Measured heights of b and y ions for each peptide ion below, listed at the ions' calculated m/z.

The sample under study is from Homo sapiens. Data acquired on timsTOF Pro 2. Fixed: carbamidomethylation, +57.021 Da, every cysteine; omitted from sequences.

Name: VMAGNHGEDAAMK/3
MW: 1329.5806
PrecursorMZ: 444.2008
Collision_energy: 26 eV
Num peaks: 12
278.153 61 y2
359.175 39 b4
420.228 100 y4
429.692 52 y8²⁺
515.225 82 y10²⁺
535.254 58 y5
550.743 90 y11²⁺
610.277 84 b6
616.263 37 y12²⁺
664.297 30 y6
721.319 30 y7
858.377 81 y8

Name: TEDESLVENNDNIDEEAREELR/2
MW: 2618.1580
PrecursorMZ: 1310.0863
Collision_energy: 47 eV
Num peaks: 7
346.124 87 b3
417.246 39 y3
546.288 25 y4
773.426 41 y6
902.469 100 y7
1031.512 62 y8
1373.666 41 y11

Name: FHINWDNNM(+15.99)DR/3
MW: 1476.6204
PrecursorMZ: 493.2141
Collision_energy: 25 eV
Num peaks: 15
285.135 89 b2
290.146 50 y2
333.137 91 y5²⁺
390.651 76 y6²⁺
398.219 76 b3
407.188 98 b6²⁺
437.181 43 y3
512.262 83 b4
551.224 20 y4
594.748 52 b9²⁺
665.267 100 y5
698.341 44 b5
780.294 57 y6
813.368 22 b6
1041.454 44 b8

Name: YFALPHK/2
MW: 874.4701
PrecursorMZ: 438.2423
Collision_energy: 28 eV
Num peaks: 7
284.172 19 y2
311.139 17 b2
381.224 100 y3
382.176 6 b3
494.309 19 y4
565.346 45 y5
712.414 46 y6